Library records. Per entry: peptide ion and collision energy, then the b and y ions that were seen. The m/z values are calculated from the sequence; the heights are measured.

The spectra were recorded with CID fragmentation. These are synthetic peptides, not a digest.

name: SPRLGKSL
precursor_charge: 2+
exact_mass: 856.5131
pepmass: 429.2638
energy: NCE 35
mz:132.102 ab:0.04 y1, mz:185.092 ab:0.01 b2, mz:202.629 ab:0.01 y4++, mz:219.134 ab:0.30 y2, mz:227.642 ab:0.01 b4++, mz:256.153 ab:0.01 b5++, mz:259.171 ab:0.01 y5++, mz:337.221 ab:0.04 y6++,
mz:341.193 ab:0.09 b3, mz:347.229 ab:0.02 y3, mz:363.716 ab:0.88 b7++, mz:385.748 ab:0.11 y7++, mz:404.250 ab:0.02 y4, mz:454.277 ab:0.06 b4, mz:511.299 ab:0.17 b5, mz:517.334 ab:0.03 y5,
mz:639.394 ab:1.00 b6, mz:673.436 ab:0.02 y6, mz:726.426 ab:0.05 b7, mz:770.488 ab:0.01 y7
$$$$

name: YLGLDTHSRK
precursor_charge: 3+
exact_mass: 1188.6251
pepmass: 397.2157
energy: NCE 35
mz:147.113 ab:0.01 y1, mz:152.111 ab:0.01 y2++, mz:264.156 ab:0.01 y4++, mz:277.155 ab:0.12 b2, mz:303.214 ab:0.01 y2, mz:314.680 ab:0.08 y5++, mz:334.176 ab:0.01 b3, mz:372.193 ab:0.01 y6++,
mz:390.246 ab:0.01 y3, mz:428.735 ab:0.01 y7++, mz:444.217 ab:0.01 b8++, mz:447.260 ab:0.01 b4, mz:457.246 ab:1.00 y8++, mz:513.788 ab:0.10 y9++, mz:527.305 ab:0.01 y4, mz:562.287 ab:0.02 b5,
mz:628.353 ab:0.01 y5, mz:663.335 ab:0.01 b6, mz:743.379 ab:0.01 y6, mz:800.394 ab:0.01 b7, mz:856.464 ab:0.01 y7
$$$$

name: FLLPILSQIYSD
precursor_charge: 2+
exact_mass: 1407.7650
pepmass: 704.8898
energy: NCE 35
mz:221.077 ab:0.04 y2, mz:261.160 ab:0.71 b2, mz:374.244 ab:1.00 b3, mz:384.140 ab:0.08 y3, mz:471.297 ab:0.06 b4, mz:497.224 ab:0.05 y4, mz:584.381 ab:0.17 b5, mz:625.283 ab:0.11 y5,
mz:697.465 ab:0.29 b6, mz:712.315 ab:0.04 y6, mz:784.497 ab:0.08 b7, mz:825.399 ab:0.14 y7, mz:912.555 ab:0.06 b8, mz:938.483 ab:0.01 y8, mz:1025.639 ab:0.15 b9, mz:1035.536 ab:0.24 y9,
mz:1148.620 ab:0.01 y10, mz:1188.703 ab:0.11 b10, mz:1261.704 ab:0.01 y11, mz:1275.735 ab:0.01 b11
$$$$

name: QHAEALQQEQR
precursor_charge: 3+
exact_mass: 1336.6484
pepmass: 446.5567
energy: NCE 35
mz:152.092 ab:0.01 y2++, mz:169.085 ab:0.01 b3++, mz:175.119 ab:0.05 y1, mz:216.614 ab:0.01 y3++, mz:233.606 ab:0.01 b4++, mz:266.125 ab:0.01 b2, mz:269.124 ab:0.01 b5++, mz:280.643 ab:0.16 y4++,
mz:303.178 ab:0.25 y2, mz:325.666 ab:0.40 b6++, mz:337.162 ab:0.04 b3, mz:344.672 ab:0.41 y5++, mz:389.696 ab:1.00 b7++, mz:401.214 ab:0.08 y6++, mz:432.220 ab:0.40 y3, mz:436.733 ab:0.07 y7++,
mz:453.725 ab:0.02 b8++, mz:466.204 ab:0.02 b4, mz:501.254 ab:0.01 y8++, mz:518.246 ab:0.19 b9++, mz:537.242 ab:0.18 b5, mz:560.279 ab:0.98 y4, mz:582.276 ab:0.10 b10++, mz:605.302 ab:0.01 y10++,
mz:650.326 ab:0.31 b6, mz:688.337 ab:0.19 y5, mz:778.384 ab:0.06 b7, mz:801.421 ab:0.01 y6, mz:872.458 ab:0.01 y7, mz:906.443 ab:0.01 b8
$$$$

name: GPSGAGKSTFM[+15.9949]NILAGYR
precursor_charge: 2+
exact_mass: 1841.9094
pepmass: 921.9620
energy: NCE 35
mz:299.135 ab:0.01 b4, mz:338.182 ab:0.01 y2, mz:370.172 ab:0.01 b5, mz:372.188 ab:0.01 b9++, mz:395.204 ab:0.02 y3, mz:427.194 ab:0.01 b6, mz:466.241 ab:0.03 y4, mz:519.240 ab:0.01 b11++,
mz:550.781 ab:0.01 y9++, mz:555.289 ab:0.04 b7, mz:576.261 ab:0.01 b12++, mz:579.325 ab:0.04 y5, mz:601.305 ab:0.01 y10++, mz:632.803 ab:0.01 b13++, mz:642.321 ab:0.01 b8, mz:644.821 ab:0.01 y11++,
mz:689.345 ab:0.01 b14++, mz:692.409 ab:0.01 y6, mz:708.869 ab:0.01 y12++, mz:737.380 ab:0.02 y13++, mz:743.368 ab:0.02 b9, mz:753.375 ab:0.01 b16++, mz:772.898 ab:0.01 y14++, mz:801.409 ab:0.05 y15++,
mz:806.452 ab:0.02 y7, mz:834.906 ab:0.01 b17++, mz:844.925 ab:0.02 y16++, mz:890.437 ab:1.00 b10, mz:893.451 ab:0.02 y17++, mz:953.487 ab:0.02 y8, mz:1037.472 ab:0.01 b11, mz:1100.556 ab:0.03 y9,
mz:1151.515 ab:0.01 b12, mz:1201.603 ab:0.05 y10, mz:1264.599 ab:0.02 b13, mz:1288.635 ab:0.14 y11, mz:1377.683 ab:0.02 b14, mz:1416.730 ab:0.02 y12, mz:1448.720 ab:0.02 b15, mz:1473.752 ab:0.02 y13,
mz:1505.742 ab:0.01 b16, mz:1544.789 ab:0.01 y14, mz:1601.810 ab:0.01 y15, mz:1668.805 ab:0.01 b17, mz:1688.842 ab:0.01 y16
$$$$

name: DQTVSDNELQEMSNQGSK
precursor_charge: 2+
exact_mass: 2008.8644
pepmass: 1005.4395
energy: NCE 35
mz:291.166 ab:0.04 y3, mz:345.140 ab:0.03 b3, mz:419.225 ab:0.09 y4, mz:444.209 ab:0.08 b4, mz:531.241 ab:0.05 b5, mz:533.268 ab:0.23 y5, mz:561.266 ab:0.01 y10++, mz:620.300 ab:0.81 y6,
mz:646.268 ab:0.09 b6, mz:740.323 ab:0.01 y13++, mz:751.340 ab:0.72 y7, mz:760.311 ab:0.04 b7, mz:783.839 ab:0.06 y14++, mz:833.373 ab:0.18 y15++, mz:880.383 ab:0.96 y8, mz:883.897 ab:0.29 y16++,
mz:889.353 ab:0.22 b8, mz:947.926 ab:0.08 y17++, mz:1008.441 ab:0.02 y9, mz:1121.526 ab:0.55 y10, mz:1130.496 ab:0.26 b10, mz:1250.568 ab:0.18 y11, mz:1259.539 ab:0.27 b11, mz:1364.611 ab:0.22 y12,
mz:1390.579 ab:0.28 b12, mz:1477.611 ab:0.10 b13, mz:1479.638 ab:0.21 y13, mz:1566.670 ab:1.00 y14, mz:1591.654 ab:0.05 b14, mz:1665.738 ab:0.10 y15, mz:1719.713 ab:0.13 b15, mz:1766.786 ab:0.03 y16,
mz:1776.734 ab:0.02 b16, mz:1863.766 ab:0.04 b17
$$$$

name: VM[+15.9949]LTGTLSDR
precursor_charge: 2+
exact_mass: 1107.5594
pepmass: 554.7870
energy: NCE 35
mz:175.119 ab:0.02 y1, mz:247.111 ab:0.25 b2, mz:290.146 ab:0.02 y2, mz:296.158 ab:0.02 y5++, mz:324.669 ab:0.01 y6++, mz:360.195 ab:0.16 b3, mz:375.193 ab:0.16 y7++, mz:377.178 ab:0.11 y3,
mz:431.735 ab:0.01 y8++, mz:461.243 ab:0.14 b4, mz:490.262 ab:0.10 y4, mz:505.253 ab:0.10 y9++, mz:518.264 ab:0.03 b5, mz:591.310 ab:0.08 y5, mz:619.312 ab:0.02 b6, mz:648.331 ab:0.33 y6,
mz:732.396 ab:0.04 b7, mz:749.379 ab:0.49 y7, mz:819.428 ab:0.01 b8, mz:862.463 ab:1.00 y8, mz:934.455 ab:0.02 b9, mz:1009.498 ab:0.01 y9
$$$$

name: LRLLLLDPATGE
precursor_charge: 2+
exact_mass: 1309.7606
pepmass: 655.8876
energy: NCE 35
mz:205.082 ab:0.05 y2, mz:270.192 ab:0.04 b2, mz:306.130 ab:0.12 y3, mz:377.167 ab:0.02 y4, mz:383.277 ab:0.01 b3, mz:419.281 ab:0.01 b7++, mz:474.219 ab:0.85 y5, mz:496.361 ab:0.16 b4,
mz:503.326 ab:0.01 b9++, mz:553.850 ab:0.33 b10++, mz:582.361 ab:0.20 b11++, mz:589.246 ab:0.73 y6, mz:609.445 ab:0.19 b5, mz:702.330 ab:0.13 y7, mz:722.529 ab:0.83 b6, mz:815.415 ab:0.14 y8,
mz:837.556 ab:1.00 b7, mz:928.499 ab:0.02 y9, mz:934.608 ab:0.02 b8, mz:1005.646 ab:0.26 b9, mz:1041.583 ab:0.04 y10, mz:1106.693 ab:0.18 b10, mz:1163.715 ab:0.04 b11, mz:1197.684 ab:0.01 y11
$$$$

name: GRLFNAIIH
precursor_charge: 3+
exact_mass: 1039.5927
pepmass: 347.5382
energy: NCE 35
mz:135.084 ab:0.01 y2++, mz:156.077 ab:0.10 y1, mz:164.111 ab:0.01 b3++, mz:191.626 ab:0.09 y3++, mz:214.130 ab:0.02 b2, mz:227.145 ab:0.17 y4++, mz:237.645 ab:0.03 b4++, mz:269.161 ab:0.96 y2,
mz:284.166 ab:0.14 y5++, mz:294.666 ab:0.48 b5++, mz:327.214 ab:0.05 b3, mz:330.185 ab:0.62 b6++, mz:357.700 ab:0.01 y6++, mz:382.245 ab:1.00 y3, mz:386.727 ab:0.21 b7++, mz:414.242 ab:0.01 y7++,
mz:453.282 ab:0.57 y4, mz:474.282 ab:0.14 b4, mz:492.293 ab:0.02 y8++, mz:567.325 ab:0.07 y5, mz:588.325 ab:0.08 b5, mz:659.362 ab:0.11 b6, mz:772.446 ab:0.01 b7
$$$$